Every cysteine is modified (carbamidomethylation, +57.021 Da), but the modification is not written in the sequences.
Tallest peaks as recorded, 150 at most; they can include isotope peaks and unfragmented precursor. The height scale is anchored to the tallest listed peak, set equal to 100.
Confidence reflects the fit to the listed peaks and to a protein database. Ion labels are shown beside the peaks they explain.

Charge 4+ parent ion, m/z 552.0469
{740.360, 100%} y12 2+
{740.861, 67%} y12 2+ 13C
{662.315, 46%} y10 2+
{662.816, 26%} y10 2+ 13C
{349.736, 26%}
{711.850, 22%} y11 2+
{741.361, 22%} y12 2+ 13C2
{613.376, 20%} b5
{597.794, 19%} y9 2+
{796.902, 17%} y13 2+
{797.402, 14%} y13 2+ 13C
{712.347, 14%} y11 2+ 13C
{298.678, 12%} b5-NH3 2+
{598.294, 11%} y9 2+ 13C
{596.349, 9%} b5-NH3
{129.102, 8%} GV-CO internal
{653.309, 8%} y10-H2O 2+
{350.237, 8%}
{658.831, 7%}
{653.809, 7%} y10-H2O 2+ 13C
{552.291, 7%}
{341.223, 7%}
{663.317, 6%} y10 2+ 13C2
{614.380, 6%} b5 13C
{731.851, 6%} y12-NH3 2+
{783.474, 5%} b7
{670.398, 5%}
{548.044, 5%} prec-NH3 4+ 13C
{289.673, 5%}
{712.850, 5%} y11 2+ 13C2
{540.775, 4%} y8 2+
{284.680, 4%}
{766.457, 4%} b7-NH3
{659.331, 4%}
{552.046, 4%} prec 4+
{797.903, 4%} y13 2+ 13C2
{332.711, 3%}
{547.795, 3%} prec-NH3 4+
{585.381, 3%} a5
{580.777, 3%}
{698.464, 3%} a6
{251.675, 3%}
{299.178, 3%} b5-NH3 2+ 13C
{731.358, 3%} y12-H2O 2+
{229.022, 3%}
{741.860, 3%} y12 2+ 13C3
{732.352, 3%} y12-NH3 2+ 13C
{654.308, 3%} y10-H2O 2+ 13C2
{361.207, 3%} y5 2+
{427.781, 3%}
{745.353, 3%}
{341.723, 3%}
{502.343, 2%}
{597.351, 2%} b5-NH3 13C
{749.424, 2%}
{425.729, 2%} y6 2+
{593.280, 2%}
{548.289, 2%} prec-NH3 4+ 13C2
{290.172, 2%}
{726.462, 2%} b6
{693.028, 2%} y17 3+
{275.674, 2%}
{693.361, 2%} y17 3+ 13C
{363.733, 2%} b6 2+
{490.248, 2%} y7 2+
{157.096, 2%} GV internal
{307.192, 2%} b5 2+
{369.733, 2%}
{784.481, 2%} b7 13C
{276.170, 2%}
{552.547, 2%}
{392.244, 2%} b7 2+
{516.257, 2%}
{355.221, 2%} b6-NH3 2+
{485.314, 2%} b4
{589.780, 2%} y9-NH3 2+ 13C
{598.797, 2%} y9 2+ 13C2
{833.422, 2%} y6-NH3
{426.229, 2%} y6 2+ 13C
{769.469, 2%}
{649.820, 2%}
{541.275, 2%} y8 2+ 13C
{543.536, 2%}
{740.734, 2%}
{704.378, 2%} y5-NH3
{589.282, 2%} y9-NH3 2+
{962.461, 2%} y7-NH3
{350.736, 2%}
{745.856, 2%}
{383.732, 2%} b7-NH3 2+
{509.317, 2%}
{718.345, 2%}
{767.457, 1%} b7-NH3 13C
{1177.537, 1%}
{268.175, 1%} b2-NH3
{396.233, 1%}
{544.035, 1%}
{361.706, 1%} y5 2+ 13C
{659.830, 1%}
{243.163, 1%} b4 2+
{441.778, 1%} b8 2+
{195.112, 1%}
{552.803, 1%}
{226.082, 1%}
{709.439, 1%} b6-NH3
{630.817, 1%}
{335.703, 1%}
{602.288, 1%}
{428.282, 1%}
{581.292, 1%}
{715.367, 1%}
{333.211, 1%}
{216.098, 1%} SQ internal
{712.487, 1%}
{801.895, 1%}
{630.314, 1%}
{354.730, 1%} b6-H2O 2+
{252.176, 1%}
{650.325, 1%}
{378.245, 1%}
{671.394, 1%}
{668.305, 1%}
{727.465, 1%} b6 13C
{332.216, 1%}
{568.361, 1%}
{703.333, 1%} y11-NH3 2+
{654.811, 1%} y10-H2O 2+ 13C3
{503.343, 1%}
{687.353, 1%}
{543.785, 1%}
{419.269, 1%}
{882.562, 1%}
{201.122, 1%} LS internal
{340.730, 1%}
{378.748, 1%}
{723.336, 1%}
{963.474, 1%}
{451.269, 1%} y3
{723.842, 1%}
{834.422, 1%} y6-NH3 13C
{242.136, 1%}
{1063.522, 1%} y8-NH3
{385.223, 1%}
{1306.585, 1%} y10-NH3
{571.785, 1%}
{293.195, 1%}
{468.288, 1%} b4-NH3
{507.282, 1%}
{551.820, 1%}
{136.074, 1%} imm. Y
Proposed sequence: KRLSQIGVENTEENRRLY
ID confidence: 99%
Modified residues: none; Theoretical neutral mass: 2204.1662 Da; Error: -3.5 ppm; Intensity explained: 77%; Backbone bonds with an ion: 12 of 17; From protein: Fructose-bisphosphate aldolase C (ALDOC, P09972); Position in protein: 42-59; Specificity: one end was not made by the enzyme; Residues whose order the peaks leave open: R2-S4, N14-R15, R16-Y18

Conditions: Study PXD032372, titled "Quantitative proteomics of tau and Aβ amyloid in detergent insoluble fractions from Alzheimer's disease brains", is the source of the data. This one is from Homo sapiens. Proteolysis: Lys-N. Mass spectrometer: Orbitrap Eclipse. Fragmentation method: HCD.